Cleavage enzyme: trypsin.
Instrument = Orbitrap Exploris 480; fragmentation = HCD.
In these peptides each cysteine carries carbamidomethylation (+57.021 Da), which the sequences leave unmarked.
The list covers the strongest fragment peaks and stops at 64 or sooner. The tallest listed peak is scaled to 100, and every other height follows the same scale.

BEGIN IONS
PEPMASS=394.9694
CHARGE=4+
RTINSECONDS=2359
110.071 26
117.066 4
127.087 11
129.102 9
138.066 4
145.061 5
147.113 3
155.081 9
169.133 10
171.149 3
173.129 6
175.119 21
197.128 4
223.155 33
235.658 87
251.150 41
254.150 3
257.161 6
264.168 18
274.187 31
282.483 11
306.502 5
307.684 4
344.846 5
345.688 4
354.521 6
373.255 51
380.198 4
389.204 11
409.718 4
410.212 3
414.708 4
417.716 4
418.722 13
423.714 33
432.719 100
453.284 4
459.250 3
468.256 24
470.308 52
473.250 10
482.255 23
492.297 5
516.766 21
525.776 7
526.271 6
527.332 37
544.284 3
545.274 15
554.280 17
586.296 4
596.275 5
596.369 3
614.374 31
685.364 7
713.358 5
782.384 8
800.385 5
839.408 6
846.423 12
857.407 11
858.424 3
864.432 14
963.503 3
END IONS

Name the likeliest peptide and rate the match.
HLPRGESSVSGPVVR 99%

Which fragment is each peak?
immonium H = 110.07; int SG-28 = 117.07; int GP-28 = 127.09; int SG = 145.06; int GP = 155.08; int PV-28 = 169.13; y1 = 175.12; int PV = 197.13; a2 = 223.16; y4^2 = 235.66; b2 = 251.15; int GPV = 254.15; y2-17 = 257.16; y5^2 = 264.17; y2 = 274.19; y6^2 = 307.68; b6^2 = 345.69; y3 = 373.26; b7-18^2 = 380.20; b7^2 = 389.20; b8-18^2 = 423.71; b8^2 = 432.72; y4-17 = 453.28; b14^3 = 468.26; y4 = 470.31; b9-18^2 = 473.25; b9^2 = 482.26; b10-18^2 = 516.77; y5 = 527.33; b11-18^2 = 545.27; b11^2 = 554.28; b8-18 = 846.42; b8 = 864.43; b9 = 963.50